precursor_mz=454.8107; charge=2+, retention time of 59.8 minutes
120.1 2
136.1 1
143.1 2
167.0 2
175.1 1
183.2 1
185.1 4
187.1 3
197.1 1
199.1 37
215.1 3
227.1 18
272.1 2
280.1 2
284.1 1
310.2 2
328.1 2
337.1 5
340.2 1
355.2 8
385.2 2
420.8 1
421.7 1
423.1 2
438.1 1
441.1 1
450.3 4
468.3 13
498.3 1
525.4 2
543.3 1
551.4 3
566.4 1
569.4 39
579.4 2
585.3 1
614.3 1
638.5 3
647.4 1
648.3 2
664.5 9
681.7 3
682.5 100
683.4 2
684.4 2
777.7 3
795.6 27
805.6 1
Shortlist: {"ILLTLGIR[+10.0083]": "99%"}
Error: -2.8 ppm
Intensity explained: 83%
Backbone bonds with an ion: 6 of 7
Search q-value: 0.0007
Protein: Cell cycle and apoptosis regulator protein 2 (CCAR2, Q8N163)
Fragment matches:
| m/z | ion |
|---|---|
| 185.1 | y1 |
| 355.2 | y3 |
| 468.3 | y4 |
| 569.4 | y5 |
| 682.5 | y6 |
| 795.6 | y7 |
| 227.1 | b2 |
| 167.0 | y1-H2O |
| 337.1 | y3-H2O |
| 450.3 | y4-H2O |
| 551.4 | y5-H2O |
| 664.5 | y6-H2O |
| 777.7 | y7-H2O |
| 199.1 | a2 |
| 683.4 | y6 iso1 |

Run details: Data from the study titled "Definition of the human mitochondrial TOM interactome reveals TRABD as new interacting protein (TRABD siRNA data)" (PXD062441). The sample originates from Homo sapiens. The sample: strain: HEK293 Flp-In T-REx; material: whole cell lysate; medium: SILAC DMEM high glucose with 10% dialyzed FBS; time: 72 h after siRNA transfection; silac mix: TRABD siRNA versus non-targeting siRNA. The peptides result from digestion with trypsin. For these measurements the instrument was Orbitrap Ascend and fragmentation was done by HCD. Low-resolution MS/MS; allow 0.5 m/z on fragment masses.